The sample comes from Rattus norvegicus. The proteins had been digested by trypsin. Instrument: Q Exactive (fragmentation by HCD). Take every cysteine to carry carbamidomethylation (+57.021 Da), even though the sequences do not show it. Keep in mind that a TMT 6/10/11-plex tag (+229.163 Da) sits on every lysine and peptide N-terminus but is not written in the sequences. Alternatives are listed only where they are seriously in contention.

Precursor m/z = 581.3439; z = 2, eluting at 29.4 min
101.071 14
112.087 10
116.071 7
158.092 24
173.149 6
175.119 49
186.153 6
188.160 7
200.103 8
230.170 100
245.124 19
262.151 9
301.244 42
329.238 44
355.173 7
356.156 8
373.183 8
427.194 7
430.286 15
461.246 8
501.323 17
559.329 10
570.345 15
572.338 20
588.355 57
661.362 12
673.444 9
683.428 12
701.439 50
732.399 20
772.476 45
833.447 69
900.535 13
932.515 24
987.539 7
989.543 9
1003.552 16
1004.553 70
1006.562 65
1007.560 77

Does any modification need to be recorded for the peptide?
No reportable modification.

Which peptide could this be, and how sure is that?
VTASLAQSR - confident, 99%

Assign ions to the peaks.
mz,ion
101.071,Imm-Q
112.087,Imm-R-NH3
158.092,y1-NH3
175.119,y1
200.103,internal AQ
230.170,intact tag
245.124,y2-NH3
262.151,y2
301.244,a1
329.238,b1
373.183,y3-NH3
430.286,b2
461.246,y4
501.323,b3
570.345,b4-H2O
572.338,precursor-H2O²⁺
588.355,b4
661.362,y6
673.444,a5
683.428,b5-H2O
701.439,b5
732.399,y7
772.476,b6
833.447,y8
900.535,b7

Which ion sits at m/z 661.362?
Peak at m/z 661.362, assigned y6: the last 6 residues (SLAQSR), charge 1+.

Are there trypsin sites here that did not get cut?
None were missed.

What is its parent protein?
Band 3 anion transport protein (Slc4a1, P23562), residues 309 to 317 (not unique: other genes encoding it, 1).